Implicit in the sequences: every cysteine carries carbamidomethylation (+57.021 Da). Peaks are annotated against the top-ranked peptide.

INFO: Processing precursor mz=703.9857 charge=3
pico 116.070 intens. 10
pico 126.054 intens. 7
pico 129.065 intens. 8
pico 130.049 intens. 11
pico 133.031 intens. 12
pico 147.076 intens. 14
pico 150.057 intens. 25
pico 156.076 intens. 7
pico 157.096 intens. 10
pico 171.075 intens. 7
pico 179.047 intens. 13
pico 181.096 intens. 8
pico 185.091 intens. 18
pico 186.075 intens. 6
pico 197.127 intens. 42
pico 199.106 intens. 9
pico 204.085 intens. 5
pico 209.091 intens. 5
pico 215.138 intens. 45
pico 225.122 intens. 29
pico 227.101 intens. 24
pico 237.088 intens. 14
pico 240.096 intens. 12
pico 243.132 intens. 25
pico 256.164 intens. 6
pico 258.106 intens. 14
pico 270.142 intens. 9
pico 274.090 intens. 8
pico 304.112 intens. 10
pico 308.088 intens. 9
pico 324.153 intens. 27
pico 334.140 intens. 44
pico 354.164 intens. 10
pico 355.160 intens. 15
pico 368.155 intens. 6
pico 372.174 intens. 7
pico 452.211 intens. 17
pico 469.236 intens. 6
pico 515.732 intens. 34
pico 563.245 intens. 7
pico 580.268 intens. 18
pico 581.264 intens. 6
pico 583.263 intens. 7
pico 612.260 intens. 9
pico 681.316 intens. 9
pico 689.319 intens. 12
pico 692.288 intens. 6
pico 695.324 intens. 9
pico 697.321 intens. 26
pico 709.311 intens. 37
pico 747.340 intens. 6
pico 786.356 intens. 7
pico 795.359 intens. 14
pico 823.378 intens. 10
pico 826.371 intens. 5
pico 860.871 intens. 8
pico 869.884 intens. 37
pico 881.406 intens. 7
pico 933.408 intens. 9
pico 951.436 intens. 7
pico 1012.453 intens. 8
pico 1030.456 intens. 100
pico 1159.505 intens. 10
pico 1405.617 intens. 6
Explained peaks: y(1) 150.057, y(2) 237.088, y(3) 334.140, y(6) 747.340, y(8) 933.408, y(9) 1030.456, y(9)^2+ 515.732, y(10) 1159.505, y(15)^2+ 869.884, b(2) 243.132, b(3) 372.174, b(6) 695.324, b(7) 823.378, b(8) 951.436, y(9)-H2O 1012.453, y(15)-H2O^2+ 860.871, b(2)-H2O 225.122, b(3)-H2O 354.164, a(2) 215.138, int PS-CO 157.096, int PS 185.091, int EP-CO 199.106, int EP-H2O 209.091, int EP 227.101, int EQ-H2O 240.096, int EQ 258.106, int EPP 324.153, int PEQ 355.160, int PPEQ 452.211, int PPEQQ 580.268, int PEQQE 612.260, int PGERQE 697.321, int PPEQQE 709.311
Likeliest peptide: ELEPPEQQEPGERQEPSM
Posterior probability: 99%
Other candidates: none found
PTMs: none
Chemical formula: C87H136N24O35S
Calculated monoisotopic mass: 2108.9321 Da
Error: +1.5 ppm
Share of listed intensity explained: 70%
Protein's organism: Homo sapiens
Observed mass: 2108.935 Da

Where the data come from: Sample: Homo sapiens. Conditions of this sample: material: urine; clinical group: healthy; extract: endogenous peptide fraction (ultrafiltrate); fraction: fraction 6; method: LC-MS/MS, Q Exactive. Fragmentation was done with HCD.